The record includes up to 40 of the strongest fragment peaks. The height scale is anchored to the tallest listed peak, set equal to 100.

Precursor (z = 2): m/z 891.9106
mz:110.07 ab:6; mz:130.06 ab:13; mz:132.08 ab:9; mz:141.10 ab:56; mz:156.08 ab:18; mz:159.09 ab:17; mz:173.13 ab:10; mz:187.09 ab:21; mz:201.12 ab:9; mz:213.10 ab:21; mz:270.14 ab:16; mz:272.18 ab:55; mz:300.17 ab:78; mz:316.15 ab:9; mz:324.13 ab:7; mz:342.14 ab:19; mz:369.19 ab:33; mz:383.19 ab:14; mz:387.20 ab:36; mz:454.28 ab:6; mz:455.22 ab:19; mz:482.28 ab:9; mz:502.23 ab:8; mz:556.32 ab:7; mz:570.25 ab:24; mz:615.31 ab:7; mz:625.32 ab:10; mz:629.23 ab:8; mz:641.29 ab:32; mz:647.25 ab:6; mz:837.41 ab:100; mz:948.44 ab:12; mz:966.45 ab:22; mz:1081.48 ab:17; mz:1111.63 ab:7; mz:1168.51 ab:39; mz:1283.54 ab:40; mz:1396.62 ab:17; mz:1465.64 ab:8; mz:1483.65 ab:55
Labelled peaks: 156.08: y1 +H; 213.10: y2 +G; 342.14: y3 +E; 455.22: y4 +I; 570.25: y5 +D; 641.29: y6 +A; 837.41: y8 +PV; 966.45: y9 +E; 1081.48: y10 +D; 1168.51: y11 +S; 1283.54: y12 +D; 1396.62: y13 +L; 1483.65: y14 +S; 300.17: b2 +LW; 387.20: b3 +S; 615.31: b5 +LD; 324.13: y3-H2O; 948.44: y9-H2O; 1465.64: y14-H2O; 369.19: b3-H2O; 482.28: b4-H2O; 272.18: a2; 173.13: internal SL-CO; 201.12: internal SL; 316.15: internal SLD; 383.19: internal PVAD; 502.23: internal WSLD; 625.32: internal PVADIE; 110.07: Imm-H; 159.09: Imm-W
Ranking:
* LWSLDSDEPVADIEGH	confident
PTMs: none | Monoisotopic mass: 1781.8108 Da | Precursor error: -2.3 ppm | From protein: U4/U6 small nuclear ribonucleoprotein Prp4 (PRPF4, O43172) | Organism: Homo sapiens | Neutral mass: 1781.807 Da | Residues whose order the peaks leave open: L1-W2, P9-V10

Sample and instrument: The sample was sourced from Homo sapiens. Dissociation method: HCD.